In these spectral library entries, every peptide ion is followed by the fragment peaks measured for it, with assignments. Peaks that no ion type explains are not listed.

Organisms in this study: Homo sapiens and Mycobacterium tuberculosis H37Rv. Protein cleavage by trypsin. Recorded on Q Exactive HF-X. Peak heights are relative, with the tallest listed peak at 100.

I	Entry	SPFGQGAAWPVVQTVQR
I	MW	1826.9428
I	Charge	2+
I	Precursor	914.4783
120.081: 28 imm F, 157.097: 13 a2, 159.091: 9 imm W, 175.119: 8 y1, 185.093: 13 b2, 631.347: 11 y5, 926.542: 100 y8, 1112.619: 28 y9, 1183.656: 24 y10, 1311.710: 28 y12
1496.793: 14 y14
$$$$
Assignment confidence: confident, 99%

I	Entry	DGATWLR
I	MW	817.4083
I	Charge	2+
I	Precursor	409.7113
112.087: 12 imm R-NH3, 145.061: 22 a2, 173.056: 88 b2, 175.119: 100 y1, 226.083: 12 b3-H2O, 244.093: 18 b3, 271.176: 19 y2-NH3, 288.203: 53 y2, 474.282: 71 y3, 575.329: 82 y4
646.368: 24 y5
$$$$
Assignment confidence: confident, 98%

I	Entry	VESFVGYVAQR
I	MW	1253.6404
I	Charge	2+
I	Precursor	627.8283
101.071: 10 imm Q, 102.055: 10 imm E, 120.081: 21 imm F, 136.076: 15 imm Y, 175.119: 21 y1, 199.071: 5 int. ES-H2O, 201.124: 52 a2, 207.113: 17 int. SF-CO, 217.082: 5 int. ES, 229.118: 50 b2
235.108: 22 int. SF, 298.139: 17 b3-H2O, 303.178: 6 y2, 316.149: 16 b3, 320.161: 4 int. VGY, 357.188: 4 y3-NH3, 364.149: 4 int. ESF, 374.215: 13 y3, 391.198: 6 int. SFVG, 435.224: 5 a4
445.207: 8 b4-H2O, 463.217: 7 b4, 473.283: 10 y4, 636.346: 12 y5, 693.368: 100 y6, 792.436: 49 y7, 1026.538: 68 y9
$$$$
Assignment confidence: confident, 99%

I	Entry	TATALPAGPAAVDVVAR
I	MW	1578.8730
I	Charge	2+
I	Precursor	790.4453
145.097: 3 a2, 169.097: 4 int. PA, 173.092: 7 b2, 175.118: 6 y1, 226.118: 6 int. PAG, 256.129: 11 b3-H2O, 274.138: 4 b3, 286.175: 3 int. TAL, 327.166: 21 b4-H2O, 345.177: 13 b4
357.212: 3 int. ATAL, 440.249: 9 b5-H2O, 444.294: 6 y4, 458.260: 6 b5, 561.816: 16 y12^2, 897.515: 10 y9, 954.532: 12 y10, 1025.574: 6 y11, 1122.625: 100 y12, 1235.701: 3 y13
$$$$
Assignment confidence: confident, 99%